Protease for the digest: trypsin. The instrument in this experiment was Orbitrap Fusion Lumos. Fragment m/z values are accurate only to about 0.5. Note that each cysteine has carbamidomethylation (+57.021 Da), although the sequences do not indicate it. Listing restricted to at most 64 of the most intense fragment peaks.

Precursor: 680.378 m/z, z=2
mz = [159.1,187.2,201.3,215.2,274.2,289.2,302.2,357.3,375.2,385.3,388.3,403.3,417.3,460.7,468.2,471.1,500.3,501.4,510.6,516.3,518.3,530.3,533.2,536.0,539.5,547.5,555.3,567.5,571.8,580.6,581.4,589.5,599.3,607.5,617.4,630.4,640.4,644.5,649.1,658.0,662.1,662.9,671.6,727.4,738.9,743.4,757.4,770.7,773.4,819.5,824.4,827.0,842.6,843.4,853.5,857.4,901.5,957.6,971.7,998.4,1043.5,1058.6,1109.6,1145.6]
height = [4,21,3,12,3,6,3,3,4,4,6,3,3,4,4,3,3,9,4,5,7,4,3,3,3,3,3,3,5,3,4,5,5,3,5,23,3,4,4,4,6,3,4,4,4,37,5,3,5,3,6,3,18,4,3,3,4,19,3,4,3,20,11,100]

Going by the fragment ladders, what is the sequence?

From precursor m/z 680.378 and charge 2+, the neutral mass comes to 1358.741 Da.

Series: y; read from: C-terminus; start: water plus a proton (19.018):
y ion 289.2: +270.2 = maybe N + R; order not shown
y ion 388.3: +99.1 = V
y ion 501.4: +113.1 = L/I
y ion 630.4: +129.0 = E
y ion 743.4: +113.0 = L/I
y ion 842.6: +99.2 = V
y ion 957.6: +115.0 = D
y ion 1058.6: +101.0 = T
y ion 1145.6: +87.0 = S
Final y -> MH+: 214.1 = maybe D + V, or L/I + T; order not shown

b ions read from the N-terminal end; the starting point is a proton (1.007):
b2 215.2: +214.2 = maybe D + V, or L/I + T; order not shown
b3 302.2: +87.0 = S
b4 403.3: +101.1 = T
b5 518.3: +115.0 = D
b6 617.4: +99.1 = V

Reading, N- to C-terminus: <214.2>STDVLELV<270.2> (unresolved stretches are given as masses). L stands for leucine or isoleucine, which have the same mass.

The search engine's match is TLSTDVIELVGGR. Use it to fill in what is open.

214.2: TL, 214.132 by calculation
270.2: GGR, 270.144 by calculation
The peptide's calculated mass is 1358.741 Da.

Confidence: high
Peaks accounted for: 187.2 -> a2+ | 215.2 -> b2+ | 274.2 -> a3+ | 289.2 -> y3+ | 302.2 -> b3+ | 375.2 -> a4+ | 385.3 -> b4-H2O+ | 388.3 -> y4+ | 403.3 -> b4+ | 500.3 -> b5-H2O+ | 501.4 -> y5+ | 518.3 -> b5+ | 599.3 -> b6-H2O+ | 617.4 -> b6+ | 630.4 -> y6+ | 743.4 -> y7+ | 842.6 -> y8+ | 843.4 -> y8+ 13C | 957.6 -> y9+ | 1058.6 -> y10+ | 1145.6 -> y11+